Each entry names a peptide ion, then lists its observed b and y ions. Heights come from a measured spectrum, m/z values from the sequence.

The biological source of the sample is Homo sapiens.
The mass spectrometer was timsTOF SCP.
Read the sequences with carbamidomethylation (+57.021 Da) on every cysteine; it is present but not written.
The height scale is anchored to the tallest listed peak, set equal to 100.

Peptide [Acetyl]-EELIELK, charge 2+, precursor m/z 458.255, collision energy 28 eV
moz:260.20 int:69 ann:y(2);
moz:301.10 int:54 ann:b(2);
moz:389.24 int:69 ann:y(3);
moz:414.19 int:76 ann:b(3);
moz:502.32 int:100 ann:y(4);
moz:527.27 int:59 ann:b(4);
moz:615.41 int:84 ann:y(5);
moz:744.45 int:27 ann:y(6)

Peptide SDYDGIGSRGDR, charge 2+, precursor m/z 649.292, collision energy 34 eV
moz:347.17 int:92 ann:y(3);
moz:366.13 int:93 ann:b(3);
moz:481.16 int:88 ann:b(4);
moz:503.27 int:99 ann:y(4);
moz:538.18 int:100 ann:b(5);
moz:590.30 int:88 ann:y(5);
moz:647.32 int:25 ann:y(6);
moz:651.26 int:45 ann:b(6);
moz:708.28 int:68 ann:b(7);
moz:795.32 int:67 ann:b(8);
moz:817.43 int:93 ann:y(8);
moz:932.45 int:66 ann:y(9);
moz:1123.47 int:89 ann:b(11)

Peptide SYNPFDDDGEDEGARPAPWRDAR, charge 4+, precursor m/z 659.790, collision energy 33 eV
moz:246.16 int:62 ann:y(2);
moz:251.10 int:72 ann:b(2);
moz:361.18 int:100 ann:y(3);
moz:365.15 int:67 ann:b(3);
moz:484.76 int:69 ann:y(8)^2+;
moz:626.84 int:81 ann:y(11)^2+;
moz:691.36 int:46 ann:y(12)^2+;
moz:703.36 int:90 ann:y(5);
moz:813.39 int:12 ann:y(14)^2+;
moz:841.90 int:66 ann:y(15)^2+;
moz:883.35 int:82 ann:b(16)^2+;
moz:899.42 int:35 ann:y(16)^2+;
moz:956.93 int:37 ann:y(17)^2+;
moz:1014.44 int:60 ann:y(18)^2+;
moz:1087.98 int:39 ann:y(19)^2+

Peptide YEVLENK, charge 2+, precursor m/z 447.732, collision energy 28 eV
moz:261.16 int:40 ann:y(2);
moz:293.11 int:32 ann:b(2);
moz:390.20 int:39 ann:y(3);
moz:392.18 int:45 ann:b(3);
moz:503.28 int:56 ann:y(4);
moz:602.35 int:100 ann:y(5);
moz:731.39 int:31 ann:y(6)

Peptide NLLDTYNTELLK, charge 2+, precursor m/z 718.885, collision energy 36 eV
moz:341.22 int:99 ann:b(3);
moz:456.25 int:55 ann:b(4);
moz:717.41 int:83 ann:y(6);
moz:880.48 int:39 ann:y(7);
moz:981.53 int:100 ann:y(8);
moz:1096.55 int:50 ann:y(9)

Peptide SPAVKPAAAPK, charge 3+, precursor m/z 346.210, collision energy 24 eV
moz:244.17 int:71 ann:y(2);
moz:256.13 int:62 ann:b(3);
moz:315.20 int:66 ann:y(3);
moz:341.72 int:100 ann:y(7)^2+;
moz:355.20 int:66 ann:b(4);
moz:386.24 int:38 ann:y(4);
moz:426.77 int:59 ann:y(9)^2+;
moz:457.28 int:55 ann:y(5);
moz:483.29 int:28 ann:b(5);
moz:554.33 int:62 ann:y(6);
moz:682.42 int:43 ann:y(7);
moz:781.49 int:56 ann:y(8);
moz:852.53 int:38 ann:y(9)

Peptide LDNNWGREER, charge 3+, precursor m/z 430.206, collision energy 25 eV
moz:304.16 int:22 ann:y(2);
moz:323.67 int:35 ann:y(5)^2+;
moz:416.71 int:31 ann:y(6)^2+;
moz:433.20 int:27 ann:y(3);
moz:457.20 int:27 ann:b(4);
moz:473.73 int:53 ann:y(7)^2+;
moz:493.23 int:35 ann:b(8)^2+;
moz:530.75 int:59 ann:y(8)^2+;
moz:588.26 int:100 ann:y(9)^2+;
moz:643.28 int:18 ann:b(5);
moz:646.33 int:31 ann:y(5);
moz:946.45 int:12 ann:y(7)

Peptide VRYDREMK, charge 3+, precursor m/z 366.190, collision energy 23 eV
moz:256.18 int:18 ann:b(2);
moz:278.15 int:36 ann:y(2);
moz:282.15 int:38 ann:y(4)^2+;
moz:339.67 int:43 ann:y(5)^2+;
moz:345.69 int:100 ann:b(5)^2+;
moz:407.20 int:27 ann:y(3);
moz:410.21 int:58 ann:b(6)^2+;
moz:419.24 int:23 ann:b(3);
moz:421.20 int:17 ann:y(6)^2+;
moz:475.73 int:41 ann:b(7)^2+;
moz:499.25 int:26 ann:y(7)^2+;
moz:534.27 int:65 ann:b(4);
moz:563.30 int:21 ann:y(4);
moz:678.32 int:11 ann:y(5);
moz:690.37 int:19 ann:b(5);
moz:819.41 int:17 ann:b(6);
moz:841.39 int:8 ann:y(6)